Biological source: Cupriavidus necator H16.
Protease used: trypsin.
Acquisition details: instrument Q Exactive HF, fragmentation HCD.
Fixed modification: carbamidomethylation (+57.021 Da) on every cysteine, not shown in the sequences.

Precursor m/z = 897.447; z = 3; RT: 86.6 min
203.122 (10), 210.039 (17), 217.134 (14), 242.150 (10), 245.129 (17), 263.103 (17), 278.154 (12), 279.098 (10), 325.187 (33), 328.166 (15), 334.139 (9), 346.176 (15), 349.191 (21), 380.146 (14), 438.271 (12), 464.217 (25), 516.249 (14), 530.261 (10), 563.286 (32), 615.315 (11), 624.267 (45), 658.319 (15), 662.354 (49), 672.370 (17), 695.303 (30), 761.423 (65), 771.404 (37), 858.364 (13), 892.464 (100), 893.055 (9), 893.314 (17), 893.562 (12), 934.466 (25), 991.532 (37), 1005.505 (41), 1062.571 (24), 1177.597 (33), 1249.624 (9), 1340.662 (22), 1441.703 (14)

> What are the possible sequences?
{"FN(deam)APVQIYAPFTYDAVMVVVDAMK": 0.98}

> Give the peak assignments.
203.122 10 unassigned
210.039 17 unassigned
217.134 14 int(PF-CO)
242.150 10 int(QI)
245.129 17 int(PF)
263.103 17 b(2)+
278.154 12 y(2)+
279.098 10 int(YD)
325.187 33 int(PVQ)
328.166 15 int(PFT-H2O)
334.139 9 b(3)+
346.176 15 int(PFT)
349.191 21 y(3)+
380.146 14 int(TYD)
438.271 12 int(PVQI)
464.217 25 y(4)+
516.249 14 unassigned
530.261 10 b(5)+
563.286 32 y(5)+
615.315 11 unassigned
624.267 45 int(PFTYD)
658.319 15 b(6)+
662.354 49 y(6)+
672.370 17 int(PVQIYA)
695.303 30 int(PFTYDA)
761.423 65 y(7)+
771.404 37 b(7)+
858.364 13 unassigned
892.464 100 y(8)+
893.055 9 unassigned
893.314 17 unassigned
893.562 12 unassigned
934.466 25 b(8)+
991.532 37 y(9)+
1005.505 41 b(9)+
1062.571 24 y(10)+
1177.597 33 y(11)+
1249.624 9 b(11)+
1340.662 22 y(12)+
1441.703 14 y(13)+

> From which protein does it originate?
ABC-type transporter, periplasmic component: HAAT family (livK2, Q0K7B6), residues 320 to 343.

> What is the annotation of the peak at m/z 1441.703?
m/z 1441.703 is identified as y(13)+, representing the last 13 residues (TYDAVMVVVDAMK), charge 1+.

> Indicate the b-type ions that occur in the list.
b2, b3, b5, b6, b7, b8, b9 and b11.

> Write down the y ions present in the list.
y2, y3, y4, y5, y6, y7, y8, y9, y10, y11, y12 and y13.